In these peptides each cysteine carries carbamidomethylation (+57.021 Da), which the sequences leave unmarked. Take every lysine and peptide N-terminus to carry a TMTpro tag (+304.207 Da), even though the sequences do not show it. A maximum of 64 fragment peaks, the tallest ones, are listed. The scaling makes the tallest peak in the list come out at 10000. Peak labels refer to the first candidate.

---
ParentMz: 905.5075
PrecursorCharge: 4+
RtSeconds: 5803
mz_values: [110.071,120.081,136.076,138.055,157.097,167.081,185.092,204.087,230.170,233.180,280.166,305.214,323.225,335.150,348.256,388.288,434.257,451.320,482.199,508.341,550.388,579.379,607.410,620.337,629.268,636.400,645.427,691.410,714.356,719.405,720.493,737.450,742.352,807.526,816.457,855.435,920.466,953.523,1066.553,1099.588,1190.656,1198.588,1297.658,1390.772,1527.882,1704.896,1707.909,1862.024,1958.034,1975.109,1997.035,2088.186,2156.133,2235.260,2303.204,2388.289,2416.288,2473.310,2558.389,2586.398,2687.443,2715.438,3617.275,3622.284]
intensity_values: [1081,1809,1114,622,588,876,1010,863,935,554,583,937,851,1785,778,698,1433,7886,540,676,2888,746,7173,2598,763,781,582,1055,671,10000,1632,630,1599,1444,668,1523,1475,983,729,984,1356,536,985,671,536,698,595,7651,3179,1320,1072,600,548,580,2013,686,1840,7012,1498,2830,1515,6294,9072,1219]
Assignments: 719.405 = b3+, 451.320 = y1+, 607.410 = y3+, 2473.310 = b19+, 2715.438 = b21+, 1958.034 = b14+, 550.388 = y2+, 2586.398 = b20+, 620.337 = b2+, 2303.204 = b17+, 2416.288 = b18+, 120.081 = imm F, 720.493 = y4+, 2687.443 = a21+, 2558.389 = a20+, 807.526 = y5+, 434.257 = b1+, 136.076 = imm Y, 691.410 = a3+, 185.092 = int. PS, 305.214 = intact tag, 167.081 = int. PS-H2O, 1066.553 = b6+, 2388.289 = a18+, 816.457 = b4+, 157.097 = int. GV, 2156.133 = b16+
Candidate sequences:
#1 EWVPYSTSASLYIRPTFIGIEPSLGVK: 99%
Modified residues: only the fixed ones
Chemical formula: C158[13C]14H266N34[15N]4O46
Theoretical neutral mass: 3617.9995 Da
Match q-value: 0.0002

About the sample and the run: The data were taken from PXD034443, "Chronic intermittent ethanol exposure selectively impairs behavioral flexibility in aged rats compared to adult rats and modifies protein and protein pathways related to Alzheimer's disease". This one is from Rattus norvegicus. Recorded for this sample: material: hippocampus; time: young adult (8 weeks old at start); tmt mix: ethanol gavage and water gavage rats; fraction: 17. Peptides were produced with trypsin as the protease. Spectrometer: Q Exactive HF.